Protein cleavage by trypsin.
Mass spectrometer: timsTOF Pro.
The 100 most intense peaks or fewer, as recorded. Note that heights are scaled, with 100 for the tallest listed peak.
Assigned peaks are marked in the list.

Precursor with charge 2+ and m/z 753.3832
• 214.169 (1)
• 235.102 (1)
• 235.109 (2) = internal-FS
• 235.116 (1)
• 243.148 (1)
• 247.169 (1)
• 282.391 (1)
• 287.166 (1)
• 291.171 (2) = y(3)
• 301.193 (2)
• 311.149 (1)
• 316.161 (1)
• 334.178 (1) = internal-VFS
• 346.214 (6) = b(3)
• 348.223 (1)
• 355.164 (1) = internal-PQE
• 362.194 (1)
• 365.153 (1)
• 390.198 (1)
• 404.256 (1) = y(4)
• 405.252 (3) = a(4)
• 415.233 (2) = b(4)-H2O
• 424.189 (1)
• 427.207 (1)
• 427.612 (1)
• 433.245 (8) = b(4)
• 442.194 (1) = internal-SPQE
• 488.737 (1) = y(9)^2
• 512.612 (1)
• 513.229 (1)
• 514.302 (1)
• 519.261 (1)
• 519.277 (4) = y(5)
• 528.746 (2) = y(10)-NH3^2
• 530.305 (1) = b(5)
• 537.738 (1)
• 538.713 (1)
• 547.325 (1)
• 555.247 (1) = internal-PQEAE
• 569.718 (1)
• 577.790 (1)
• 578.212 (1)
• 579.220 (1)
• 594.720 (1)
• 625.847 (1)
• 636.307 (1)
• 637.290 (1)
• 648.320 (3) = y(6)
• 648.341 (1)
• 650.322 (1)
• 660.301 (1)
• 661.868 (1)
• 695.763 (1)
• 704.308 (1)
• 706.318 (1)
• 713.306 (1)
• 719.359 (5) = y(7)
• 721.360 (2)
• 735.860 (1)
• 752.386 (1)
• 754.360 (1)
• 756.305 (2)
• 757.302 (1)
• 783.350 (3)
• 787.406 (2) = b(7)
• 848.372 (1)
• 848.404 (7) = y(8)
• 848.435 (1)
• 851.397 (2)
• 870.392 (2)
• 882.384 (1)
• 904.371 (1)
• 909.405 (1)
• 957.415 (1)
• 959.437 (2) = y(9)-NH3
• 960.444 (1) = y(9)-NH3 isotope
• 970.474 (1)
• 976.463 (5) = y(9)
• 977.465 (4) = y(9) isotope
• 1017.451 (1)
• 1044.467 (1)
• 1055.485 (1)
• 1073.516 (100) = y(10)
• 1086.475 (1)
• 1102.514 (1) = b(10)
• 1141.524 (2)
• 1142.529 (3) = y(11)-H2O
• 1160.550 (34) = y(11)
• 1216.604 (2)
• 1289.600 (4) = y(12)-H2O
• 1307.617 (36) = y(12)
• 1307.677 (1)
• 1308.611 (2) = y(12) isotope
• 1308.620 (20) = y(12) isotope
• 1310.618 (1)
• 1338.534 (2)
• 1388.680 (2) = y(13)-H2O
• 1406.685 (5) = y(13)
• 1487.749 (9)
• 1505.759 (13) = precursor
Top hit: VVFSPQEAEDISGK
Confidence: almost certain, 99%
Mods: none | Chemical formula: C66H104N16O24 | Monoisotopic mass: 1504.7409 Da | Mass error: +7.2 ppm | Explained intensity: 81% | Cleavages seen: 11 of 13